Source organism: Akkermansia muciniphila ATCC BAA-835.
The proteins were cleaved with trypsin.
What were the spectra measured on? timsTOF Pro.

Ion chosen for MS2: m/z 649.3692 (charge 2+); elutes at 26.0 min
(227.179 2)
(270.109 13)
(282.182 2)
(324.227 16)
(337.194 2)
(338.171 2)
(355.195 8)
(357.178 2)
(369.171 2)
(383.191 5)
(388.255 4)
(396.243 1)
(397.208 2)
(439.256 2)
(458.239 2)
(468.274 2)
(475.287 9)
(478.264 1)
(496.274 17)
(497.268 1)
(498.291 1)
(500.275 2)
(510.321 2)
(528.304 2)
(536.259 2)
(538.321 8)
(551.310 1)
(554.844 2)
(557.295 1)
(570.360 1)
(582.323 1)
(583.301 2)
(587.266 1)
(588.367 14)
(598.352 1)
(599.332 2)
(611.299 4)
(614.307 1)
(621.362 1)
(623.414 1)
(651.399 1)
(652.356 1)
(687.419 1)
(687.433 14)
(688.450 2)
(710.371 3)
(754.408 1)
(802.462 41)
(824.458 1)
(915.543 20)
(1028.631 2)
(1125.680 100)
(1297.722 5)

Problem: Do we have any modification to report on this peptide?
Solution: Modifications to report: none.

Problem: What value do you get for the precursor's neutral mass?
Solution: 1296.724 Da = 2 × (m/z − 1.00728).

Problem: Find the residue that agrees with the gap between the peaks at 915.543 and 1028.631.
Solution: Taking the difference yields 113.088, in agreement with leucine or isoleucine (L/I), residue mass 113.084.

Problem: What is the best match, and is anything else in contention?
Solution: GDPLLDVLSAAVK
Assignment confidence: 99%

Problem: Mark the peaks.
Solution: 270.11 is b3; 324.23 is internal PLL; 355.20 is a4; 383.19 is b4; 388.26 is y4; 439.26 is internal DPLL; 475.29 is y5; 478.26 is b5-H2O; 496.27 is b5; 538.32 is internal PLLDV; 570.36 is y6-H2O; 588.37 is y6; 611.30 is b6; 687.43 is y7; 710.37 is b7; 802.46 is y8; 915.54 is y9; 1028.63 is y10; 1125.68 is y11; 1297.72 is parent